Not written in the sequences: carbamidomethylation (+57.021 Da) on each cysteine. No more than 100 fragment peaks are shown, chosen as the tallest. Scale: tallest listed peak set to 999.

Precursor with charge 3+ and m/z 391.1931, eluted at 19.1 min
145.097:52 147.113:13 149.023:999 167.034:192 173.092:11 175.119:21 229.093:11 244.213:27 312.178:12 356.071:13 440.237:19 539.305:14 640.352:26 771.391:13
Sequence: TAGGNMTVQHR (prob. 90%)
Cleavages seen: 7 of 10
Measured neutral mass: 1170.557 Da
Stretches of unproven order: T1-A2, G3-N5
Peak annotations: 145.097 (a2), 173.092 (b2), 175.119 (y1), 312.178 (y2), 440.237 (y3), 539.305 (y4), 640.352 (y5), 771.391 (y6)

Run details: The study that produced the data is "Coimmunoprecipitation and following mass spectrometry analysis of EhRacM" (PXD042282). Source organism: Entamoeba histolytica HM-1:IMSS. Conditions of this sample: strain: HM-1:IMSS; material: trophozoites; genotype: empty vector (pEhEx-HA mock); treatment: DSP crosslinking; medium: BIS medium; extract: anti-HA co-immunoprecipitation eluate. Proteins were proteolysed with trypsin. What were the spectra measured on? Orbitrap Fusion Lumos.